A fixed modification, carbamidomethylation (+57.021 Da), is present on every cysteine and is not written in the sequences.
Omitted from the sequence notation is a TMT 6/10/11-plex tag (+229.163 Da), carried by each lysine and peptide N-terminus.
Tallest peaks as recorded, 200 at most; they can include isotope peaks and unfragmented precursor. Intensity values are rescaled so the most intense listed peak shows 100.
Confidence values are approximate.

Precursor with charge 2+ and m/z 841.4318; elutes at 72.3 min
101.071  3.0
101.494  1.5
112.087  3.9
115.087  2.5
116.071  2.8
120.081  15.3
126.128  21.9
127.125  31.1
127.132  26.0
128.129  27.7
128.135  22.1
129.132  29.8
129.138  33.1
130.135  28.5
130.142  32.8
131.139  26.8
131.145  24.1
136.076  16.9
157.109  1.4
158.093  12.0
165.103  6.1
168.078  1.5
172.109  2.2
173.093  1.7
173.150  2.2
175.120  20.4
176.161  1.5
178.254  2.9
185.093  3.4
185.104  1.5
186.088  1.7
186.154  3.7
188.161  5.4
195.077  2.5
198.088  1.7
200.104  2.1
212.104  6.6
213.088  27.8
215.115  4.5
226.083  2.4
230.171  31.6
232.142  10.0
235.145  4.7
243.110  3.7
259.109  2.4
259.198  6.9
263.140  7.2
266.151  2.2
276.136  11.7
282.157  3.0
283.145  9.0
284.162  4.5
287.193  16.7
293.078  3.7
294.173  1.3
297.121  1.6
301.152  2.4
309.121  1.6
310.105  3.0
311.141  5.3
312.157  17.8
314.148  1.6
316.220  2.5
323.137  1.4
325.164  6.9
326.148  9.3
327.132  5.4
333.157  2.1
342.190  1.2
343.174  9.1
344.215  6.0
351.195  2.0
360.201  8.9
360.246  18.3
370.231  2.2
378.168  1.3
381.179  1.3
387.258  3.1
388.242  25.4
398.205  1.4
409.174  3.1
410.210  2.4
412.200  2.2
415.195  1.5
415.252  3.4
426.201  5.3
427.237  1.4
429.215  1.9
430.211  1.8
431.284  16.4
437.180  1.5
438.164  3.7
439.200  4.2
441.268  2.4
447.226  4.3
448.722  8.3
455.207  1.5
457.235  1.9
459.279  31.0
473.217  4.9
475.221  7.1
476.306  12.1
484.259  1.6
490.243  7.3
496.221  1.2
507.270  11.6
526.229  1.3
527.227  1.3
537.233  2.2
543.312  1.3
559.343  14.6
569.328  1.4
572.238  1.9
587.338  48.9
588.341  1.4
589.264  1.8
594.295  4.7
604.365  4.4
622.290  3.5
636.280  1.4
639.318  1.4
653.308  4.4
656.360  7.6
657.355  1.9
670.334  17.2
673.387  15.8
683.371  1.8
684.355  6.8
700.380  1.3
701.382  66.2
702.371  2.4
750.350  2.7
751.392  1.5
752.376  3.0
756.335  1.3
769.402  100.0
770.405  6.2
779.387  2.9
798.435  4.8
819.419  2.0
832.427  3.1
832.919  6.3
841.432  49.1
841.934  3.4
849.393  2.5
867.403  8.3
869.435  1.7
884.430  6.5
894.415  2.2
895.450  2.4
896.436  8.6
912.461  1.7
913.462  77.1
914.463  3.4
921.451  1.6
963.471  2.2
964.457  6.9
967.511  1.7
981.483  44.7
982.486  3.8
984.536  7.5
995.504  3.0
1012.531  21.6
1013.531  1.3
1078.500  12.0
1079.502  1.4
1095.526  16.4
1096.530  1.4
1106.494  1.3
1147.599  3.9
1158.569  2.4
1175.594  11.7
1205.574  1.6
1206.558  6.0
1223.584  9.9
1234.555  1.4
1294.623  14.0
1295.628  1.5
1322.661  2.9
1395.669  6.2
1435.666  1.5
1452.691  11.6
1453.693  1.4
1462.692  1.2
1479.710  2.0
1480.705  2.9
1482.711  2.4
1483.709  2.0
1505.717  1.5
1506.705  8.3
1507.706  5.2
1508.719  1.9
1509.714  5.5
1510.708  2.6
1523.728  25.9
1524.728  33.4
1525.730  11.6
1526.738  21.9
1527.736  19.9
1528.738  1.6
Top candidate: GTAQNPDVYFQGR
Assignment confidence: near certain
Modified residues: only the fixed ones; Monoisotopic mass: 1680.8423 Da; Share of listed intensity explained: 79%; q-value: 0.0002; From protein: Pyruvate:ferredoxin oxidoreductase (Dhaf_0054, B8FY18); Location: 216-228; Organism: Desulfitobacterium hafniense; Neutral mass: 1680.849 Da; Order not shown by the fragments: none
Peak labels:
mz,ion
101.071,Imm-Q
112.087,Imm-R-NH3
120.081,Imm-F
126.128,tag reporter
127.125,tag reporter
127.132,tag reporter
128.129,tag reporter
128.135,tag reporter
129.132,tag reporter
129.138,tag reporter
130.135,tag reporter
130.142,tag reporter
131.139,tag reporter
131.145,tag reporter
136.076,Imm-Y
157.109,y1-H2O
158.093,y1-NH3
172.109,int. AQ-CO
173.093,int. TA
175.120,y1
185.093,int. PD-CO
186.088,int. QG
200.104,int. AQ
212.104,int. NP
213.088,int. PD
215.115,y2-NH3
230.171,cleaved tag
232.142,y2
235.145,int. VY-CO
243.110,int. QN
259.198,a1
263.140,int. VY
276.136,int. FQ
283.145,int. YF-CO
287.193,b1
301.152,int. TAQ
311.141,int. YF
312.157,int. PDV
314.148,int. AQN
327.132,int. NPD
333.157,int. FQG
342.190,y3-H2O
343.174,y3-NH3
360.201,y3
360.246,a2
370.231,b2-H2O
378.168,int. DVY
388.242,b2
410.210,int. VYF
415.195,int. TAQN
426.201,int. NPDV
431.284,a3
439.200,int. YFQ
441.268,b3-H2O
459.279,b3
475.221,int. PDVY
490.243,y4-NH3
496.221,int. YFQG
507.270,y4
559.343,a4
569.328,b4-H2O
587.338,b4
588.341,b4 isotope
622.290,int. PDVYF
653.308,y5-NH3
670.334,y5
673.387,a5
683.371,b5-H2O
684.355,b5-NH3
701.382,b5
750.350,int. PDVYFQ
752.376,y6-NH3
769.402,y6
770.405,y6 isotope
798.435,b6
832.427,precursor-H2O++
832.919,precursor-NH3++
841.432,precursor++
841.934,precursor++ isotope
867.403,y7-NH3
884.430,y7
895.450,b7-H2O
896.436,b7-NH3
913.462,b7
914.463,b7 isotope
963.471,y8-H2O
964.457,y8-NH3
981.483,y8
982.486,y8 isotope
984.536,a8
995.504,b8-NH3
1012.531,b8
1013.531,b8 isotope
1078.500,y9-NH3
1079.502,y9-NH3 isotope
1095.526,y9
1096.530,y9 isotope
1147.599,a9
1158.569,b9-NH3
1175.594,b9
1205.574,y10-H2O
1206.558,y10-NH3
1223.584,y10
1294.623,y11
1295.628,y11 isotope
1322.661,b10
1395.669,y12

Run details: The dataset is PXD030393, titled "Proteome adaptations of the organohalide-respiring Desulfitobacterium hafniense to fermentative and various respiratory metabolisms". The sample originates from Desulfitobacterium hafniense DCB-2. The sample: strain: DCB-2; material: cells; extract: OFF-Gel peptide fraction; fraction: 02. Digestion protease: trypsin. Acquisition: HCD on Orbitrap Fusion Lumos.